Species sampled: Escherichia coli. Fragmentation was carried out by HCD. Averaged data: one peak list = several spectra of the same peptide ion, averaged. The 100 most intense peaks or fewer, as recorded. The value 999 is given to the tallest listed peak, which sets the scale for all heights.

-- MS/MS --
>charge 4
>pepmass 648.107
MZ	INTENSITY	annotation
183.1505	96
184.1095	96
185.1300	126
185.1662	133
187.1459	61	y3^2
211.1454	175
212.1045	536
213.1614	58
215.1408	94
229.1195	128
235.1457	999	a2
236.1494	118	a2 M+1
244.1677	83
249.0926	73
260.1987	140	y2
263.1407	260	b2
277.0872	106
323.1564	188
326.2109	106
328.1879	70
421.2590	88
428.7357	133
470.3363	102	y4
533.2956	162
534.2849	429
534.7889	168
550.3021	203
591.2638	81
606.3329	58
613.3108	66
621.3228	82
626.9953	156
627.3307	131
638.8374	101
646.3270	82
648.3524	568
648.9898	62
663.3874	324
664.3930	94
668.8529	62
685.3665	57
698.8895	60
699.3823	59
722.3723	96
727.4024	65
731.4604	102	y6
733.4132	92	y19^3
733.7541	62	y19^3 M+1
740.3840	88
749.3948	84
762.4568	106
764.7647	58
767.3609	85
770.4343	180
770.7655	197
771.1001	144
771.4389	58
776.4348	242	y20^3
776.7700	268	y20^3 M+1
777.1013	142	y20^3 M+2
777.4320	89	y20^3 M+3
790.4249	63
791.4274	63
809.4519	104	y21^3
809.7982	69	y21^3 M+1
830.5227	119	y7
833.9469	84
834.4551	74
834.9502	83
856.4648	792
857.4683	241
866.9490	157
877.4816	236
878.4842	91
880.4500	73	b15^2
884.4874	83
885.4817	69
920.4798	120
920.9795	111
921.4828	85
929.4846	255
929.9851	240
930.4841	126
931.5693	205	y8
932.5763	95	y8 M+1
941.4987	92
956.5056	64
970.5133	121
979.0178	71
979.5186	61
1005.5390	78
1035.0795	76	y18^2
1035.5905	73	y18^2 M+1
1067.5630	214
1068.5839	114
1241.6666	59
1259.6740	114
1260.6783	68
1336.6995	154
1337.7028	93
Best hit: YVEESIYRPLGLTHTVFNPLLK
Confidence in the match: 99%
PTMs: none; Theoretical neutral mass: 2588.4003 Da; Backbone bonds with an ion: 10 of 21; Protein's organism: Escherichia coli